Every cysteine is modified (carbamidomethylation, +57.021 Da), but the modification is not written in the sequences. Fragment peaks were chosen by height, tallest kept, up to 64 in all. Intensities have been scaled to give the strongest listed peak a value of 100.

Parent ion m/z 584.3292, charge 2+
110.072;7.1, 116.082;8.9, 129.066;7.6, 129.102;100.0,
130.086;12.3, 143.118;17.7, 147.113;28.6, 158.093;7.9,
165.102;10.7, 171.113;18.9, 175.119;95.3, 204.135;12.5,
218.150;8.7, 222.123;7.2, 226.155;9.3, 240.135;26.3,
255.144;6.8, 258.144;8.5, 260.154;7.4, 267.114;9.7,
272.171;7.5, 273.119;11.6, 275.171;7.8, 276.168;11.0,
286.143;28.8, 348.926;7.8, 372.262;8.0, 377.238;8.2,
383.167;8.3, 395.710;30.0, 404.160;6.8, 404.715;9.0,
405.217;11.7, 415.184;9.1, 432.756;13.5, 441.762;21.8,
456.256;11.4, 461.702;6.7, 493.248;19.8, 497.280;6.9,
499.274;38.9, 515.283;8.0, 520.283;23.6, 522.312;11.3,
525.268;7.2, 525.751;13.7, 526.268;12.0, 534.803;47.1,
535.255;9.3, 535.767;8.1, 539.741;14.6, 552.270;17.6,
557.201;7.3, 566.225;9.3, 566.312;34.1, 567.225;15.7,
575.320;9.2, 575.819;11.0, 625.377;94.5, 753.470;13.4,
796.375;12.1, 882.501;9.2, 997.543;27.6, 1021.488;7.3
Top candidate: VADEKPRPAGK (0.99)
Chemical formula: C50H86N16O16; Precursor error: +2.6 ppm; Intensity explained: 44%; Backbone bonds with an ion: 7 of 10; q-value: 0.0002; Neutral mass: 1166.644 Da
Annotated peaks:
y1-H2O+: 129.10
y1-NH3+: 130.09
a2+: 143.12
y1+: 147.11
b2+: 171.11
y2+: 204.14
a3+: 258.14
y3+: 275.17
b3+: 286.14
y7++: 377.24
b4+: 415.18
y8-H2O++: 432.76
y8++: 441.76
y9++: 499.27
b5-H2O+: 525.27
precursor-H2O++: 575.32
precursor-NH3++: 575.82
y6+: 625.38
y7+: 753.47
y9+: 997.54

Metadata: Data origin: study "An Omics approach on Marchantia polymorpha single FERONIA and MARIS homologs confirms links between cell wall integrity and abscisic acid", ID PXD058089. Source organism: Marchantia polymorpha. Sample conditions: run type: fraction series; material: thallus with rhizoids; pooled conditions: Tak-1, Tak-2, Mpfer-1, Mpmri-1; extract: strong cation exchange fractionation; fraction: SCX fraction 7. Enzyme used for proteolysis: trypsin. Instrument = Q Exactive Plus; fragmentation = HCD.